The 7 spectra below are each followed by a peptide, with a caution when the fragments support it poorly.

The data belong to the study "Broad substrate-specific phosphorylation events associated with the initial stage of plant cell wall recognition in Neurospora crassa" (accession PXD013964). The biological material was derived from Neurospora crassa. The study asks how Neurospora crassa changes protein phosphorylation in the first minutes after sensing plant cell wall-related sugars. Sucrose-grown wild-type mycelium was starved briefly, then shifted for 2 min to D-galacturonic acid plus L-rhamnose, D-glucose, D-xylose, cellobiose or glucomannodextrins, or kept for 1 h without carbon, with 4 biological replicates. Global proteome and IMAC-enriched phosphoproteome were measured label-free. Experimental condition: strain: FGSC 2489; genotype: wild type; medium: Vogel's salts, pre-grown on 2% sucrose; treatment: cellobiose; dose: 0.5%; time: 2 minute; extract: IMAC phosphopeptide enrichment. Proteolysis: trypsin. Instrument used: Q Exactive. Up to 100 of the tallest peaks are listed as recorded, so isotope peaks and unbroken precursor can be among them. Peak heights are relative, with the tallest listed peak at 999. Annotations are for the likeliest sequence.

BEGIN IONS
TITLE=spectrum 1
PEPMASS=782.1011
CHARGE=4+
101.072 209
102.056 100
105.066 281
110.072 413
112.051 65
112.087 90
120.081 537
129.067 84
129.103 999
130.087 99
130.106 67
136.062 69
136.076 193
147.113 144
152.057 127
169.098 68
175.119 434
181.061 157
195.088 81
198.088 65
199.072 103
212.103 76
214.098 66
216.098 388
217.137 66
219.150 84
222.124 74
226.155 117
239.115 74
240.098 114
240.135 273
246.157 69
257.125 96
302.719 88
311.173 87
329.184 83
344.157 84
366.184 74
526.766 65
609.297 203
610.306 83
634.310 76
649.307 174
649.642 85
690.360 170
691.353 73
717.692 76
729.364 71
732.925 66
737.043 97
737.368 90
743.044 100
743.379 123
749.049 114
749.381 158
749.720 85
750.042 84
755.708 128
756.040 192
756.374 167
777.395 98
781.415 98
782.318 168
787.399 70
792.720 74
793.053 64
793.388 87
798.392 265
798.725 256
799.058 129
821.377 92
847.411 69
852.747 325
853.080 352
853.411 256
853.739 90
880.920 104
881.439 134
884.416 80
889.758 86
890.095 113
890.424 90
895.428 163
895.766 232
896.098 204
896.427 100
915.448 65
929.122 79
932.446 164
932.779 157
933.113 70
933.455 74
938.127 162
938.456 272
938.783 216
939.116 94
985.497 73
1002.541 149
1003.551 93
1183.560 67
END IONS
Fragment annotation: 175.119 -> y1; 609.297 -> y5; 821.377 -> y7; 1183.560 -> y11; 216.098 -> b2; 344.157 -> b3; 880.920 -> y17-H3PO4(2+); 198.088 -> b2-H2O; 199.072 -> b2-NH3; 101.072 -> imm(Q); 102.056 -> imm(E); 110.072 -> imm(H); 112.087 -> imm(R-NH3); 120.081 -> imm(F); 136.076 -> imm(Y); 610.306 -> y5 M+1
Candidates:
  SQQQYQNSFRPPS[+79.9663]ASRPGAHPDSAFER 35%
  SQQQYQNSFRPPSAS[+79.9663]RPGAHPDSAFER 25%
  SQQQYQNS[+79.9663]FRPPSASRPGAHPDSAFER 15%
  SQQQY[+79.9663]QNSFRPPSASRPGAHPDSAFER 15%
Positional isomers that this scan does not fully resolve.
Organism: Neurospora crassa | Observed mass: 3124.375 Da

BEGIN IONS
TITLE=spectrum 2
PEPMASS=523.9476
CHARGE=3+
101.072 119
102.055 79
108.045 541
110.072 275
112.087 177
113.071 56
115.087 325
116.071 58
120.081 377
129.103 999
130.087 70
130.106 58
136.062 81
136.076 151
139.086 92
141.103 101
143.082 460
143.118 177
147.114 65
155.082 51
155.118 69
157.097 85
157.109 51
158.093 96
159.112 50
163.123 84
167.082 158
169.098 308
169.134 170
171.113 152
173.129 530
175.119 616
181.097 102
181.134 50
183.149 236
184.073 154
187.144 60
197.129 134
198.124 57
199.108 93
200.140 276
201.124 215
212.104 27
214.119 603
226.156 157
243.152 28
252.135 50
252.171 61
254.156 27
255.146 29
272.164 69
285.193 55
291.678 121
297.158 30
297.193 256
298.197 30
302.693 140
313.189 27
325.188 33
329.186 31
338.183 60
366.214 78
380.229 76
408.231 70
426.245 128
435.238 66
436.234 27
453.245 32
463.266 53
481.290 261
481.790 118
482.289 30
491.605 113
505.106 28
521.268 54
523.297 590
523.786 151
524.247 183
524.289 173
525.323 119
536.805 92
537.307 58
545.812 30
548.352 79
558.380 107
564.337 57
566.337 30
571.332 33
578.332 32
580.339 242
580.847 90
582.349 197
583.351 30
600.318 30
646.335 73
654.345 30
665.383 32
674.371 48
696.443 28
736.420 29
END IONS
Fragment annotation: 175.119 -> y1; 243.152 -> y4(2+); 582.349 -> y5; 291.678 -> y5(2+); 143.082 -> b2; 214.119 -> b3; 313.189 -> b4; 157.109 -> y1-H2O; 158.093 -> y1-NH3; 665.383 -> y6-H3PO4; 736.420 -> y7-H3PO4; 481.290 -> y9-H3PO4(2+); 521.268 -> y9-H2O(2+); 580.339 -> y11-H3PO4(2+); 115.087 -> a2; 285.193 -> a4; 252.135 -> int(PPG); 297.193 -> int(PKA); 112.087 -> imm(R-NH3); 298.197 -> int(PKA) M+1; 481.790 -> y9-H3PO4(2+) M+1; 482.289 -> y9-H3PO4(2+) M+2; 583.351 -> y5 M+1
Candidates:
  AAAVPTPKAT[+79.9663]PPGRR 99%
Cleavages seen: 6 of 14 | Organism: Neurospora crassa | Observed mass: 1568.821 Da | Order not shown by the fragments: P5-T10, P12-R14

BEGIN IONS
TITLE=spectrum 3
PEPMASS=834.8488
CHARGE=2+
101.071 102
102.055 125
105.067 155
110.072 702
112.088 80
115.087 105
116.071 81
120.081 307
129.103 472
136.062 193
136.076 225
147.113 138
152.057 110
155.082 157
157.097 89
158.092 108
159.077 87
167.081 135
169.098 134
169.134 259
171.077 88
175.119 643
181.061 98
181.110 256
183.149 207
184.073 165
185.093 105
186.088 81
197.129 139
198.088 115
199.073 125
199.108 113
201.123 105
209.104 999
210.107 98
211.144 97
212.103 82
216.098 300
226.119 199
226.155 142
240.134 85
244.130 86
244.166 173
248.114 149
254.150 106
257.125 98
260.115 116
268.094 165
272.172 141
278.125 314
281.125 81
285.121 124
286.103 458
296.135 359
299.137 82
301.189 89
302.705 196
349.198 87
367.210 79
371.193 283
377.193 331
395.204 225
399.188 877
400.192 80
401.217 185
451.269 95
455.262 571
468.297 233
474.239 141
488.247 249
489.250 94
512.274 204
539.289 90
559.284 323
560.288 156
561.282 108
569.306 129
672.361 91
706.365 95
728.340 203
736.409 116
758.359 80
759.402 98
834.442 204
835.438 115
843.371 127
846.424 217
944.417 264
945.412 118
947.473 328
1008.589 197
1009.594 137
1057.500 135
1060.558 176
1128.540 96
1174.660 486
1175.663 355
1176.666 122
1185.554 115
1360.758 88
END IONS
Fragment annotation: 175.119 -> y1; 728.340 -> y6; 843.371 -> y7; 944.417 -> y8; 1057.500 -> y9; 1128.540 -> y10; 1185.554 -> y11; 216.098 -> b2; 158.092 -> y1-NH3; 198.088 -> b2-H2O; 199.073 -> b2-NH3; 285.121 -> b3-H3PO4; 101.071 -> imm(Q); 112.088 -> imm(R-NH3); 120.081 -> imm(F); 945.412 -> y8 M+1
Candidates:
  SQS[+79.9663]TGALTDMTSFSR 75%
  SQST[+79.9663]GALTDMTSFSR 15%
Positional isomers that this scan does not fully resolve.
Organism: Neurospora crassa | Observed mass: 1667.683 Da

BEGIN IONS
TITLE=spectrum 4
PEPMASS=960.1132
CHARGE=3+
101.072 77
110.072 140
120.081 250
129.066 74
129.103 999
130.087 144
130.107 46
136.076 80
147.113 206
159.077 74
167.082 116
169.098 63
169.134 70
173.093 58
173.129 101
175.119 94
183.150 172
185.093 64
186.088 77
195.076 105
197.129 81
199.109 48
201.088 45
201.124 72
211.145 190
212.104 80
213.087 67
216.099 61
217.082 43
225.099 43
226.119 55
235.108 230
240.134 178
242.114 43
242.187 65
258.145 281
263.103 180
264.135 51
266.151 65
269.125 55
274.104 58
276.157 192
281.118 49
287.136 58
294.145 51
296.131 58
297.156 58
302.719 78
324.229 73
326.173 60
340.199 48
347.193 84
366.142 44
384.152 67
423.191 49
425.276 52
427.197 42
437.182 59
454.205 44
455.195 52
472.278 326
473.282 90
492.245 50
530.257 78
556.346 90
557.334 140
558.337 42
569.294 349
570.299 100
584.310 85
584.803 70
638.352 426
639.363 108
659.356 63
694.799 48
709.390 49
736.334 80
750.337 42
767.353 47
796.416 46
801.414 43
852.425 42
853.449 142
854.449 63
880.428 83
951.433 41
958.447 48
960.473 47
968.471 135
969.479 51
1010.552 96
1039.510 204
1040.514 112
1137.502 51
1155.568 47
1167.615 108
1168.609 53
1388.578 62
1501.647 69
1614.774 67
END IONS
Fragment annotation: 147.113 -> y1; 276.157 -> y2; 472.278 -> y4; 736.334 -> y6; 951.433 -> y9; 1137.502 -> y11; 129.066 -> b2; 186.088 -> b3; 287.136 -> b4; 767.353 -> b9; 880.428 -> b10; 129.103 -> y1-H2O; 130.087 -> y1-NH3; 258.145 -> y2-H2O; 638.352 -> y6-H3PO4; 709.390 -> y7-H3PO4; 796.416 -> y8-H3PO4; 853.449 -> y9-H3PO4; 968.471 -> y10-H3PO4; 1039.510 -> y11-H3PO4; 1167.615 -> y12-H3PO4; 584.310 -> y12-H3PO4(2+); 269.125 -> b4-H2O; 384.152 -> b5-NH3; 454.205 -> b6-H2O; 455.195 -> b6-NH3; 101.072 -> a2; 216.099 -> int(GSA); 326.173 -> int(PVE); 110.072 -> imm(H); 136.076 -> imm(Y); 130.107 -> y1-H2O M+1; 473.282 -> y4 M+1; 854.449 -> y9-H3PO4 M+1; 969.479 -> y10-H3PO4 M+1; 1040.514 -> y11-H3PO4 M+1; 1168.609 -> y12-H3PO4 M+1
Candidates:
  GAGTNAASHLYDDNLLKADGSAPS[+79.9663]PVEK 99%
Cleavages seen: 11 of 27 | Organism: Neurospora crassa | Observed mass: 2877.318 Da | Order not shown by the fragments: G1-A2, N5-H9, Y11-K17, A18-D19, G20-A22, P23-S24, P25-V26

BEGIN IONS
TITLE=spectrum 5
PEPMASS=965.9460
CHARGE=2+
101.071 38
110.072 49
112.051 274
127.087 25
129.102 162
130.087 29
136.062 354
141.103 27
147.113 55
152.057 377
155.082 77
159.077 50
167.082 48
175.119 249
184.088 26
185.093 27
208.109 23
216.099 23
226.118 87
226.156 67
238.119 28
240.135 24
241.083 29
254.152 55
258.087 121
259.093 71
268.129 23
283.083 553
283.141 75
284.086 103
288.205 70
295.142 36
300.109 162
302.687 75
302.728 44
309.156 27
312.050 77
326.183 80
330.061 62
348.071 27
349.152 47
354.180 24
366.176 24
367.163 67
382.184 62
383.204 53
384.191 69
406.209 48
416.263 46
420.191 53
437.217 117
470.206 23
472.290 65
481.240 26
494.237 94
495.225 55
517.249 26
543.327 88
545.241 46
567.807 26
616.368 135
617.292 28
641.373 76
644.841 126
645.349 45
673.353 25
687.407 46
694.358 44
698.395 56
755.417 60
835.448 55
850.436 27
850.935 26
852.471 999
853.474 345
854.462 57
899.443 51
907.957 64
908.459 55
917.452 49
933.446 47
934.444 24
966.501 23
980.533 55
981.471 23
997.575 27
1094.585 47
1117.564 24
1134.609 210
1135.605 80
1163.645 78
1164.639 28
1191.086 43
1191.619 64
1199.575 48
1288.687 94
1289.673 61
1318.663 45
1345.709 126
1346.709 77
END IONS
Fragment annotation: 175.119 -> y1; 288.205 -> y2; 416.263 -> y3; 641.373 -> y5; 698.395 -> y6; 755.417 -> y7; 852.471 -> y8; 980.533 -> y9; 1134.609 -> y11; 567.807 -> y11(2+); 1191.619 -> y12; 1288.687 -> y13; 644.841 -> y13(2+); 1345.709 -> y14; 673.353 -> y14(2+); 159.077 -> b2; 835.448 -> y8-NH3; 1117.564 -> y11-NH3; 254.152 -> b3-H2O; 545.241 -> b6-H3PO4; 283.141 -> int(PGQ); 309.156 -> int(GPGP); 354.180 -> int(PQQ); 437.217 -> int(PGPGQ); 494.237 -> int(PGQPGG); 101.071 -> imm(Q); 853.474 -> y8 M+1; 1135.605 -> y11 M+1; 1346.709 -> y14 M+1
Candidates:
  ASLS[+79.9663]M[+15.9949]GPGPGQPGGPQQIR 95%
Cleavages seen: 13 of 18 | Organism: Neurospora crassa | Observed mass: 1929.877 Da | Order not shown by the fragments: A1-S2, L3-M5, P9-G10, P15-Q16

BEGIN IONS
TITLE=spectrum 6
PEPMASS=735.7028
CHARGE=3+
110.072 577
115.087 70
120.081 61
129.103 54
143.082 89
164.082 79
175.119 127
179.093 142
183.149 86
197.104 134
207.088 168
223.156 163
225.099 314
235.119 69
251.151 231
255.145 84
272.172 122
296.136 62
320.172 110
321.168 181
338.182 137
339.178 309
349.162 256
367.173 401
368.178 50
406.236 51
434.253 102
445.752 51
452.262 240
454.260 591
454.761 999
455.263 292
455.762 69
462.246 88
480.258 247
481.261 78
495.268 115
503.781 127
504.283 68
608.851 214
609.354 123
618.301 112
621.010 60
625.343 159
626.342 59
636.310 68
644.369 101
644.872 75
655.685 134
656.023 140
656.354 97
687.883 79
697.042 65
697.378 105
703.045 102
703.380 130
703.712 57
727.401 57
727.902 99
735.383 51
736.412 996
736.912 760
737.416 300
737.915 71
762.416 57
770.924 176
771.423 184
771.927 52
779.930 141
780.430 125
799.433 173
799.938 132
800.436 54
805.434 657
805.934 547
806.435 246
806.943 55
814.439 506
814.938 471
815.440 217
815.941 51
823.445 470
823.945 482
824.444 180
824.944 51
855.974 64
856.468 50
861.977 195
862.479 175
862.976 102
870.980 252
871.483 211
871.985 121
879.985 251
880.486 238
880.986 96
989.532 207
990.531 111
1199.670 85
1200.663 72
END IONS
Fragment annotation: 175.119 -> y1; 272.172 -> y2; 625.343 -> y5; 503.781 -> y8(2+); 608.851 -> y10(2+); 644.369 -> y11(2+); 687.883 -> y12(2+); 143.082 -> b2; 367.173 -> b4; 480.258 -> b5; 255.145 -> y2-NH3; 989.532 -> y8-NH3; 495.268 -> y8-NH3(2+); 1199.670 -> y10-NH3; 727.401 -> y13-H2O(2+); 727.902 -> y13-NH3(2+); 770.924 -> y14-H3PO4(2+); 814.439 -> y15-H3PO4(2+); 870.980 -> y16-H3PO4(2+); 349.162 -> b4-H2O; 462.246 -> b5-H2O; 636.310 -> b7-H3PO4; 115.087 -> a2; 339.178 -> a4; 452.262 -> a5; 703.045 -> p-H3PO4(3+); 296.136 -> int(ASH); 320.172 -> int(SHL-H2O); 338.182 -> int(SHL); 110.072 -> imm(H); 368.178 -> b4 M+1; 481.261 -> b5 M+1; 504.283 -> y8(2+) M+1; 609.354 -> y10(2+) M+1; 626.342 -> y5 M+1; 644.872 -> y11(2+) M+1; 703.380 -> p-H3PO4(3+) M+1; 703.712 -> p-H3PO4(3+) M+2; 771.423 -> y14-H3PO4(2+) M+1; 771.927 -> y14-H3PO4(2+) M+2; 814.938 -> y15-H3PO4(2+) M+1; 815.440 -> y15-H3PO4(2+) M+2; 815.941 -> y15-H3PO4(2+) M+3; 871.483 -> y16-H3PO4(2+) M+1; 871.985 -> y16-H3PO4(2+) M+2; 990.531 -> y8-NH3 M+1; 1200.663 -> y10-NH3 M+1
Candidates:
  AASHLSS[+79.9663]PSAPLPQRPQQPR 70%
  AASHLSSPS[+79.9663]APLPQRPQQPR 25%
Positional isomers that this scan does not fully resolve.
Organism: Neurospora crassa | Observed mass: 2204.087 Da

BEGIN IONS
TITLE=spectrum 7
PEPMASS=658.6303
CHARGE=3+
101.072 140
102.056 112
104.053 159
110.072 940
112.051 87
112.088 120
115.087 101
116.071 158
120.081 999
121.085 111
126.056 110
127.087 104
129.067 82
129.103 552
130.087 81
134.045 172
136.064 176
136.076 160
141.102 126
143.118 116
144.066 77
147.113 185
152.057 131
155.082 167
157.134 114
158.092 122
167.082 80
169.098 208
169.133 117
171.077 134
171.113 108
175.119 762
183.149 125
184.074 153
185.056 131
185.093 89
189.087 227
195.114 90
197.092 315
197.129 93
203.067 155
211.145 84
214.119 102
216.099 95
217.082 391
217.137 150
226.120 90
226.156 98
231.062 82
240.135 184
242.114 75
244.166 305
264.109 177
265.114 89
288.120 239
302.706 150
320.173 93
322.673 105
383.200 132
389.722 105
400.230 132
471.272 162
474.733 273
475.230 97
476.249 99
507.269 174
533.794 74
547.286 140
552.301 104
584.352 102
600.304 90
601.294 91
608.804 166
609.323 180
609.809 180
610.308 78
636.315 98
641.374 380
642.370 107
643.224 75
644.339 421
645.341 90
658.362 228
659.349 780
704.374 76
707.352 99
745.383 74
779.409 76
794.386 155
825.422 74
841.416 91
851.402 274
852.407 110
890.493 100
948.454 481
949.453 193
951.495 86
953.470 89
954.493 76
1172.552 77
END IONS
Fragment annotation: 175.119 -> y1; 507.269 -> y4; 636.315 -> y5; 707.352 -> y6; 794.386 -> y7; 851.402 -> y8; 948.454 -> y9; 474.733 -> y9(2+); 1172.552 -> y11; 144.066 -> b1; 158.092 -> y1-NH3; 197.092 -> b2-H2O; 383.200 -> b4-H3PO4; 704.374 -> b7-H3PO4; 116.071 -> a1; 216.099 -> int(GSA); 242.114 -> int(PGS); 288.120 -> int(SAE); 101.072 -> imm(Q); 102.056 -> imm(E); 110.072 -> imm(H); 112.088 -> imm(R-NH3); 120.081 -> imm(F); 121.085 -> imm(F) M+1; 475.230 -> y9(2+) M+1; 852.407 -> y8 M+1; 949.453 -> y9 M+1
Candidates:
  [+42.0106]-TAVS[+79.9663]LHASHPGSAEFGQR 80%
  [+42.0106]-T[+79.9663]AVSLHASHPGSAEFGQR 10%
Positional isomers that this scan does not fully resolve.
Organism: Neurospora crassa | Observed mass: 1972.869 Da